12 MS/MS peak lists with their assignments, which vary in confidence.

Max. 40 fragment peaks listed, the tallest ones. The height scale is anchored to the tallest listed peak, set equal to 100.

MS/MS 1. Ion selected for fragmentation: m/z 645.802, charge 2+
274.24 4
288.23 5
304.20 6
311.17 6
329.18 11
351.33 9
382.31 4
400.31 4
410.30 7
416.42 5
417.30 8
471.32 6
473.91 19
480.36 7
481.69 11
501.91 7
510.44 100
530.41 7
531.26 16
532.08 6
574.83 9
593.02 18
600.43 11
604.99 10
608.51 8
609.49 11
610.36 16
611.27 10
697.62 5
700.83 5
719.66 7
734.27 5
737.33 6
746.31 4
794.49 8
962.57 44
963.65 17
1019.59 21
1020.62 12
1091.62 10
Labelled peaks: y3 (351.33) | y4 (480.36) | y5 (608.51) | y6 (737.33) | y8 (962.57) | y8(2+) (481.69) | y9(2+) (574.83) | y10(2+) (610.36) | b3 (329.18) | b3-H2O (311.17) | b7-NH3 (794.49) | y8 13C (963.65)
Leading candidate: AAE(cam)PQEQEFGK (65%) / anything else (35%)

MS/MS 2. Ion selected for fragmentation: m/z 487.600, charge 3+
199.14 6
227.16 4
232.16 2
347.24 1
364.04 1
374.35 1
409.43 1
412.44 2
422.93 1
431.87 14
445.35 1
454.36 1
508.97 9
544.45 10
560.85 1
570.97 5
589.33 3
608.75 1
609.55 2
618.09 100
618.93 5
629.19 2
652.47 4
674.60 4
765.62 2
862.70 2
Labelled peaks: y11(2+) (618.09) | y11(3+) (412.44) | y12(2+) (674.60) | b2 (227.16) | b9(2+) (508.97) | b10(2+) (544.45) | a2 (199.14)
Leading candidate: LLSHHAN(deam)IEALNK (60%) / anything else (40%)

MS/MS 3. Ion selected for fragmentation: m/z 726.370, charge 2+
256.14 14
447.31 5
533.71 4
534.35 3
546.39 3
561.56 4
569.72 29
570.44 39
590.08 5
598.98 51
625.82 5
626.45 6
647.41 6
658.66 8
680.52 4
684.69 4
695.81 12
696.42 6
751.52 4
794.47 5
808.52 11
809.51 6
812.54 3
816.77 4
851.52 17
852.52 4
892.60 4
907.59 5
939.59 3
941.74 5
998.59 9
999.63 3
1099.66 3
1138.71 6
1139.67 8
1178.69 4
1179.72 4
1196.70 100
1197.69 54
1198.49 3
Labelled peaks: y3 (447.31) | y4 (546.39) | y5 (647.41) | y6 (794.47) | y7 (851.52) | y8 (998.59) | y9 (1099.66) | y10 (1196.70) | y10(2+) (598.98) | b2 (256.14) | y10-H2O (1178.69) | y7 13C (852.52) | y8 13C (999.63) | y10 13C (1197.69)
Leading candidate: (+26)-TQPTFGFTVNWK (80%) / anything else (20%)

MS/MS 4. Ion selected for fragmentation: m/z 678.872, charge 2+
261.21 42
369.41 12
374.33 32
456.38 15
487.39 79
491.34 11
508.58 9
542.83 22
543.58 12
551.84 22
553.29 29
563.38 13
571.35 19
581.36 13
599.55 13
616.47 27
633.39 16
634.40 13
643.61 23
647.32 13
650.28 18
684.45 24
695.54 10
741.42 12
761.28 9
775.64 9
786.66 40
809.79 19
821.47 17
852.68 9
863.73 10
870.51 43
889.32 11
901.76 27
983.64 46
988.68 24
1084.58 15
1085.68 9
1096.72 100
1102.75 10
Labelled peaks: y2 (261.21) | y3 (374.33) | y4 (487.39) | y5 (616.47) | y7 (786.66) | y9 (988.68) | y10 (1102.75) | y10(2+) (551.84) | b3 (369.41) | b4 (456.38) | b5 (571.35) | b6 (684.45) | b7 (741.42) | b8 (870.51) | b9 (983.64) | b10 (1096.72) | b5-H2O (553.29)
Leading candidate: (fo)-LLNSDLGELINK (90%)

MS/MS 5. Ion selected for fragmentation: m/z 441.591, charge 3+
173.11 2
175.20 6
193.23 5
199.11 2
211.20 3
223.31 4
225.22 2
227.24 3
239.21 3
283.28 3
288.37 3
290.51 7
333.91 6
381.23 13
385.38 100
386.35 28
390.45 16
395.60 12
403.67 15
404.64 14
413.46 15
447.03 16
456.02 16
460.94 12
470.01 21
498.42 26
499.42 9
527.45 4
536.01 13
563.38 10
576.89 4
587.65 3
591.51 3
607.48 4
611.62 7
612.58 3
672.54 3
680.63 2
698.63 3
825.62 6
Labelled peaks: y1 (175.20) | y2 (288.37) | y3 (385.38) | y3(2+) (193.23) | y4 (498.42) | y5 (611.62) | y6 (698.63) | y9(2+) (536.01) | y10(3+) (403.67) | b3 (381.23) | b7 (825.62) | b7(2+) (413.46) | b8(2+) (470.01) | b5-H2O (607.48) | b8-H2O(2+) (460.94) | a2 (225.22) | y3 13C (386.35) | y4 13C (499.42) | y5 13C (612.58)
Leading candidate: N(deam)HKPFSLLPLR (95%)

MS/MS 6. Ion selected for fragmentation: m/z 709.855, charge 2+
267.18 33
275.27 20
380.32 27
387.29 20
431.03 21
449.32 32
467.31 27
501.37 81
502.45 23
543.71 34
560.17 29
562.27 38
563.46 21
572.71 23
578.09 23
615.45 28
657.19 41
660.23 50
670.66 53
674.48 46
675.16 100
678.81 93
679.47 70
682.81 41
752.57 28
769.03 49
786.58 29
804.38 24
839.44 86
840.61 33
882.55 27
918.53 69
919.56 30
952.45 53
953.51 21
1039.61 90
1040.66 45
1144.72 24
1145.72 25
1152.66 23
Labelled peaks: y2 (275.27) | y4 (501.37) | y5 (615.45) | y6 (752.57) | y7 (839.44) | y8 (952.45) | y9 (1039.61) | y10 (1152.66) | b2 (267.18) | b3 (380.32) | b4 (467.31) | b7 (804.38) | b8 (918.53) | b10 (1144.72) | y3-NH3 (387.29) | b4-H2O (449.32) | b7-H2O (786.58) | y4 13C (502.45) | y7 13C (840.61) | b8 13C (919.56) | y8 13C (953.51) | y9 13C (1040.66)
Leading candidate: (fo)-THLSLSHNPEQK (90%)

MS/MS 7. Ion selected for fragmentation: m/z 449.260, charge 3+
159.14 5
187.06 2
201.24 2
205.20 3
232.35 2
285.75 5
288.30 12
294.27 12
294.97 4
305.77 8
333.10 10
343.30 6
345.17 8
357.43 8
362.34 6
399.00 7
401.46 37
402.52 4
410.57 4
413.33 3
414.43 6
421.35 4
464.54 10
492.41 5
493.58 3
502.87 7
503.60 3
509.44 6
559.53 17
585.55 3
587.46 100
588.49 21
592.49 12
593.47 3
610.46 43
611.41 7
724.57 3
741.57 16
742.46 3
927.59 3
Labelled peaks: y2 (288.30) | y3 (401.46) | y3(2+) (201.24) | y4 (587.46) | y4(2+) (294.27) | y6(2+) (410.57) | b1 (187.06) | b4-H2O (509.44) | b5-H2O (610.46) | b5-H2O(2+) (305.77) | b6-H2O (741.57) | b7-H2O (927.59) | b7-H2O(2+) (464.54) | y3 13C (402.52) | y4 13C (588.49) | b5-H2O 13C (611.41) | b6-H2O 13C (742.46)
Leading candidate: (cam)-EVLKTMWLLR (35%) / EVLK(cam)TMWLLR (30%) / E(cam)VLKTMWLLR (5%) / anything else (30%)
The doubt is over which residue is modified.

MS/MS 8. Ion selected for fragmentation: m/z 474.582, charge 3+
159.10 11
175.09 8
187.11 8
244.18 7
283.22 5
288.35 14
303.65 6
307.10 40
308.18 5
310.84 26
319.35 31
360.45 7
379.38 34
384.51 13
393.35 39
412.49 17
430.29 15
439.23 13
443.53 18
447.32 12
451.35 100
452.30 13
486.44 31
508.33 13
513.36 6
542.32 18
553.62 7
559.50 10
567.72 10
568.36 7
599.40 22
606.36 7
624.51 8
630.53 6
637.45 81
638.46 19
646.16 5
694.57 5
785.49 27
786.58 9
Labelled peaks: y1 (175.09) | y2 (288.35) | y3 (451.35) | y4 (637.45) | y4(2+) (319.35) | y5(2+) (412.49) | b4 (542.32) | b5 (599.40) | b6 (785.49) | b6(2+) (393.35) | b7(2+) (486.44) | b8(2+) (567.72) | b9(2+) (624.51) | b2-NH3 (283.22) | b6-H2O(2+) (384.51) | W immonium (159.10) | y3 13C (452.30) | y4 13C (638.46) | b6 13C (786.58)
Leading candidate: (cam)-KNLEGWWYIR (35%) / K(cam)NLEGWWYIR (30%) / KNLE(cam)GWWYIR (5%) / anything else (30%)
The doubt is over which residue is modified.

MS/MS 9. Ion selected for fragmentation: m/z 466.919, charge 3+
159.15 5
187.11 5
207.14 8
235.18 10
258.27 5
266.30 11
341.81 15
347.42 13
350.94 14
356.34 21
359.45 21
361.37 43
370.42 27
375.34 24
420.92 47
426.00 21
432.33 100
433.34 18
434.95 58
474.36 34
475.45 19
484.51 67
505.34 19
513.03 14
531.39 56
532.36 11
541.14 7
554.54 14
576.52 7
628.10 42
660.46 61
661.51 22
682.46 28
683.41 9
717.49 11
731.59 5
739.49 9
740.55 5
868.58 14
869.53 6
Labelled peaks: nothing assigned
Leading candidate: no reliable match

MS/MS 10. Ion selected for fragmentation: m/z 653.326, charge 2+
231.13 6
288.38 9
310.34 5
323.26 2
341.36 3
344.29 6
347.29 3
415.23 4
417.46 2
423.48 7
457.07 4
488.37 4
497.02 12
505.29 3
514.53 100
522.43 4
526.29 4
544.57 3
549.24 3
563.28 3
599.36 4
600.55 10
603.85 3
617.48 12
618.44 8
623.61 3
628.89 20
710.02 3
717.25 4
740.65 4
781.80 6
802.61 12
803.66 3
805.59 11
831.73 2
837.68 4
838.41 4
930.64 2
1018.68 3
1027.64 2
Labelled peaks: y2 (288.38) | y3 (417.46) | y4 (488.37) | y5 (617.48) | y6 (802.61) | y7 (930.64) | y8 (1027.64) | y8(2+) (514.53) | b8 (1018.68) | y5-H2O (599.36) | y5-NH3 (600.55) | y6 13C (803.66)
Leading candidate: YDPQK(cam)EAELR (70%) / anything else (30%)

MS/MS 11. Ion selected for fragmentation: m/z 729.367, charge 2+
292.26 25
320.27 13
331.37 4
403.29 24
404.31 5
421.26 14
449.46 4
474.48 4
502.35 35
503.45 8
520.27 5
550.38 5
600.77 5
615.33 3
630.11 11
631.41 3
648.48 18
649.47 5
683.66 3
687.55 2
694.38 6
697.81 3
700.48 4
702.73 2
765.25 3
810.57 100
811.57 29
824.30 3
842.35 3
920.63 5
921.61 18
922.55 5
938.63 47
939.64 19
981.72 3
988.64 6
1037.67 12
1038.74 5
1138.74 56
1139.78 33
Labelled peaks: y4 (449.46) | y5 (550.38) | y7 (810.57) | y8 (938.63) | y9 (1037.67) | y10 (1138.74) | b2 (320.27) | b3 (421.26) | b4 (520.27) | b5 (648.48) | y8-H2O (920.63) | y8-NH3 (921.61) | b3-H2O (403.29) | b4-H2O (502.35) | b5-NH3 (631.41) | a2 (292.26) | a8 (981.72) | b4-H2O 13C (503.45) | b5 13C (649.47) | y7 13C (811.57) | y8-NH3 13C (922.55) | y8 13C (939.64) | y9 13C (1038.74) | y10 13C (1139.78)
Leading candidate: (cam)-YVTVQPYTSQSK (65%) / anything else (35%)

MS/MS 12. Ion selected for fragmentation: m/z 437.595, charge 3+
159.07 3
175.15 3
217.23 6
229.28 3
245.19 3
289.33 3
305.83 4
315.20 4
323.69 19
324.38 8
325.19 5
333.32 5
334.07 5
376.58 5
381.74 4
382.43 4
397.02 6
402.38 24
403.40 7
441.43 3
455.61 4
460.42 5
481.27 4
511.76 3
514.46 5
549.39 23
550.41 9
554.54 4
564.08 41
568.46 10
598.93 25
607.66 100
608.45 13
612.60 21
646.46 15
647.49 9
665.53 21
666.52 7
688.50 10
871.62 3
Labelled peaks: y1 (175.15) | y2 (289.33) | y3 (402.38) | y4 (549.39) | y5 (646.46) | y5(2+) (323.69) | y7 (871.62) | y8(2+) (514.46) | y9(2+) (564.08) | y10(2+) (607.66) | b6 (665.53) | b6(2+) (333.32) | b7(2+) (381.74) | b8(2+) (455.61) | y3 13C (403.40) | y4 13C (550.41) | b6 13C (666.52)
Leading candidate: PSVRPKPFLNR (99%)

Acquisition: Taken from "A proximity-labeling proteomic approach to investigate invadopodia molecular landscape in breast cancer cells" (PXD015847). The specimen is from Homo sapiens. BioID proximity biotinylation was used to map the in-cell neighbours of the invadopodia protein Tks5 in MDA-MB-231 breast cancer cells seeded on gelatin. Biotinylated proteins captured from cells expressing full-length Tks5-BirA*, PX-domain-deleted Tks5-BirA* (short form, not localized to invadopodia) or BirA* alone were compared by label-free quantification, with biological duplicates each injected three times. Protein cleavage by trypsin. Analysis was carried out on LTQ Orbitrap Velos. Low-resolution MS/MS; allow 0.5 m/z on fragment masses.